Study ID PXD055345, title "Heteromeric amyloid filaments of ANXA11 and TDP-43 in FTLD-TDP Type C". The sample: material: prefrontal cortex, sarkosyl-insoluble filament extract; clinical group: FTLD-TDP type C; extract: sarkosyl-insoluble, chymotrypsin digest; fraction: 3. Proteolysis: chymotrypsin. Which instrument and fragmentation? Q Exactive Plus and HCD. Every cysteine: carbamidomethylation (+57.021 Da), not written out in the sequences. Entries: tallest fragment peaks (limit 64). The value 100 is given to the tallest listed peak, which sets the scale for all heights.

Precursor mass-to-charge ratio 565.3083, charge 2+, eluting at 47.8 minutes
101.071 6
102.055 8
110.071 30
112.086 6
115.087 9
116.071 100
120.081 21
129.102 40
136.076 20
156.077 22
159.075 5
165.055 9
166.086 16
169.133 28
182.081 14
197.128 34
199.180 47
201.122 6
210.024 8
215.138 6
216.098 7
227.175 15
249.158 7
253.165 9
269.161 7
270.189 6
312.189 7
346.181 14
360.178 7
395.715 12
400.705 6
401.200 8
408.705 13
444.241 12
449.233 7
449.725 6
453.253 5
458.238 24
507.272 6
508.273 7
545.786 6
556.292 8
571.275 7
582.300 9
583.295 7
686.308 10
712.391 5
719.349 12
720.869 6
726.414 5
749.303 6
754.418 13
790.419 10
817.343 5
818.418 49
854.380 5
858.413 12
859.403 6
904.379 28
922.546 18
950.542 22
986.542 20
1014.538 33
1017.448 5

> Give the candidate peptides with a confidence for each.
1. TNTM(ox)RVVPVP, 90%

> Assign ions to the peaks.
112.086 is R-NH3 immonium, 116.071 is y1, 197.128 is y2-H2O, 215.138 is y2, 216.098 is b2, 312.189 is y3, 360.178 is b6^2+, 400.705 is b7-H2O^2+, 401.200 is b7-NH3^2+, 449.233 is b8-H2O^2+, 449.725 is b8-NH3^2+, 458.238 is b8^2+, 719.349 is b6, 754.418 is b7-CH4SO, 790.419 is a7, 818.418 is b7, 950.542 is b9-CH4SO, 986.542 is a9, 1014.538 is b9

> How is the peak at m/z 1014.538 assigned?
The ion at m/z 1014.538 is b9, corresponding to the first 9 residues (TNTMRVVPV), charge 1+.

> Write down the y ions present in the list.
y1, y2 and y3.